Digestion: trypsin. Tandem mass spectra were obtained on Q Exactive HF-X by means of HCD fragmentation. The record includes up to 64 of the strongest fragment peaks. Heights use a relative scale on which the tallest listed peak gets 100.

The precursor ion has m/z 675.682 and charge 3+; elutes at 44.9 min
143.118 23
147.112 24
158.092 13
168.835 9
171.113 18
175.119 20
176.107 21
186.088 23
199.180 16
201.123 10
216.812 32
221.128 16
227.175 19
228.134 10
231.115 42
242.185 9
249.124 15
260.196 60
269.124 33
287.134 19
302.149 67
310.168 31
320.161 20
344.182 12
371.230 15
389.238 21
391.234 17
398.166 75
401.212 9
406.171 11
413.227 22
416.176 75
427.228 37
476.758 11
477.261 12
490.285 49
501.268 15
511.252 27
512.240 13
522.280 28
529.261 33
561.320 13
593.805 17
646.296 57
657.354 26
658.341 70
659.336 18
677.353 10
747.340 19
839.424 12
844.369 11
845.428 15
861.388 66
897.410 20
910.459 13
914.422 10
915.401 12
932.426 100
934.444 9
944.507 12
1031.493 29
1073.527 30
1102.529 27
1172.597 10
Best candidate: RHEVPPHVYAITDTAYR
Est. probability: 0.90
Modifications: none
Chemical formula: C91H137N27O26
Bond coverage: 7 of 16
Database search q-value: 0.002
Residues whose order the peaks leave open: R1-V4, P6-H7, I11-Y16
Peak assignments:
143.118 23 unknown
147.112 24 unknown
158.092 13 y1-NH3
168.835 9 unknown
171.113 18 unknown
175.119 20 y1
176.107 21 unknown
186.088 23 unknown
199.180 16 unknown
201.123 10 unknown
216.812 32 unknown
221.128 16 unknown
227.175 19 unknown
228.134 10 unknown
231.115 42 unknown
242.185 9 unknown
249.124 15 unknown
260.196 60 unknown
269.124 33 unknown
287.134 19 unknown
302.149 67 unknown
310.168 31 b5^2
320.161 20 unknown
344.182 12 unknown
371.230 15 unknown
389.238 21 unknown
391.234 17 unknown
398.166 75 unknown
401.212 9 unknown
406.171 11 unknown
413.227 22 unknown
416.176 75 unknown
427.228 37 b7^2
476.758 11 b8^2
477.261 12 b8^2 isotope
490.285 49 unknown
501.268 15 unknown
511.252 27 unknown
512.240 13 unknown
522.280 28 b4
529.261 33 unknown
561.320 13 unknown
593.805 17 b10^2
646.296 57 unknown
657.354 26 unknown
658.341 70 unknown
659.336 18 unknown
677.353 10 unknown
747.340 19 unknown
839.424 12 y7
844.369 11 unknown
845.428 15 unknown
861.388 66 unknown
897.410 20 unknown
910.459 13 y8
914.422 10 unknown
915.401 12 unknown
932.426 100 unknown
934.444 9 unknown
944.507 12 unknown
1031.493 29 unknown
1073.527 30 y9
1102.529 27 unknown
1172.597 10 y10